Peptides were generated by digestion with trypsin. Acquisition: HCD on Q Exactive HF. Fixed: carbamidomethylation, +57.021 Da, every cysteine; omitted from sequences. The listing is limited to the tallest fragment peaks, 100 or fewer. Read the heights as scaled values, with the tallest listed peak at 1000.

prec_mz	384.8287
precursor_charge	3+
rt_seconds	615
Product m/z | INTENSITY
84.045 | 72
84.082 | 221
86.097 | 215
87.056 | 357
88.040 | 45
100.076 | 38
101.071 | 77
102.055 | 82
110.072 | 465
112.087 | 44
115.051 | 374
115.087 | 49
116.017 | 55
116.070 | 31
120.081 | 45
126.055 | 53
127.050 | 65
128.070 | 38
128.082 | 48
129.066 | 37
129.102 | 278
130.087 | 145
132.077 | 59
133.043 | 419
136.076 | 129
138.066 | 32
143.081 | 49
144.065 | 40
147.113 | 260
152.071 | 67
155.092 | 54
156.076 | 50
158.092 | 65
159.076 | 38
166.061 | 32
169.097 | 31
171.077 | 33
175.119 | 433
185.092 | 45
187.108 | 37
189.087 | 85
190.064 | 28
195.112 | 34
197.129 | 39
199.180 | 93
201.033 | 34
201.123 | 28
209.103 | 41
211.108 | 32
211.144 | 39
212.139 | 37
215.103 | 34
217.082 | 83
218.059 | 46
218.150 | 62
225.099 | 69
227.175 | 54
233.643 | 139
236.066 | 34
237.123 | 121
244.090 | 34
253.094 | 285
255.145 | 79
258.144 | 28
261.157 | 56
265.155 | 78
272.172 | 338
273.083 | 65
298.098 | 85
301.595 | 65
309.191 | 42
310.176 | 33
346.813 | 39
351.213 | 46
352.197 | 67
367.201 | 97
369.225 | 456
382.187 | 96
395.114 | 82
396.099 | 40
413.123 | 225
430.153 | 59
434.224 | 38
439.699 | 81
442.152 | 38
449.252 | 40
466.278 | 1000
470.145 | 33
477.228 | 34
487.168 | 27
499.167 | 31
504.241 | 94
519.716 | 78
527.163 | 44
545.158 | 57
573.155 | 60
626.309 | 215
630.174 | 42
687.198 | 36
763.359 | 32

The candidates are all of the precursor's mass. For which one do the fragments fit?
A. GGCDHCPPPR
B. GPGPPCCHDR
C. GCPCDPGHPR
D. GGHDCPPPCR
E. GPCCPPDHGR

A = GGCDHCPPPR. The number of matched b and y ions is 12 for A, 1 for B, 3 for C, 5 for D and 1 for E.

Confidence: 0.99
Fragment assignments: 87.056 a2, 88.040 imm. D, 110.072 imm. H, 112.087 imm. R-NH3, 115.051 b2, 133.043 imm. C(cam), 158.092 y1-NH3, 175.119 y1, 190.064 internal GC-CO, 195.112 internal PP, 218.059 internal GC, 225.099 internal DH-CO, 233.643 y4++, 253.094 internal DH, 255.145 y2-NH3, 272.172 y2, 298.098 internal HC, 346.813 y8+++, 351.213 y3-H2O, 352.197 y3-NH3, 369.225 y3, 382.187 y6++, 413.123 internal CDH, 439.699 y7++, 449.252 y4-NH3, 466.278 y4, 470.145 internal GCDH, 519.716 y8++, 527.163 b5, 573.155 internal CDHC, 626.309 y5, 687.198 b6